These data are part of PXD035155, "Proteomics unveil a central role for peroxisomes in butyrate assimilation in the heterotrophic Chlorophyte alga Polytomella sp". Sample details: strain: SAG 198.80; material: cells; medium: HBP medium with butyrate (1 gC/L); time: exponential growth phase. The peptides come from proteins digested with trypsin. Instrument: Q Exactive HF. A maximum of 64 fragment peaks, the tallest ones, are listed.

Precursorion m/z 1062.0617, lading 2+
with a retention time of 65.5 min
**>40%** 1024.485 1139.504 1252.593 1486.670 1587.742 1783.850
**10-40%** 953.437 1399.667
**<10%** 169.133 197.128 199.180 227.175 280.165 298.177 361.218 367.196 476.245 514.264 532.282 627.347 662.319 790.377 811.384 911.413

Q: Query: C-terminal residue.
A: The residue is arginine (R).

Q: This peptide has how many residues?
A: Number of residues: 18.

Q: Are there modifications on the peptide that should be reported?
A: No reportable modification.

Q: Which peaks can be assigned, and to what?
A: 361.218 is y3+ +VSR, 476.245 is y4+ +D, 662.319 is y5+ +W, 790.377 is y6+ +Q, 953.437 is y7+ +Y, 1024.485 is y8+ +A, 1139.504 is y9+ +D, 1252.593 is y10+ +L, 1399.667 is y11+ +F, 1486.670 is y12+ +S, 1587.742 is y13+ +T, 1783.850 is y15+ +PV, 227.175 is b2+ +LL, 199.180 is a2+, 169.133 is internal PV-CO, 197.128 is internal PV, 280.165 is internal PVT-H2O, 298.177 is internal PVT

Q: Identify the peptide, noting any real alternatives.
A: LLLPVTSFLDAYQWDVSR 99%

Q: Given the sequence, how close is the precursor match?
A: Calc. m/z 1062.0622, error -0.5 ppm.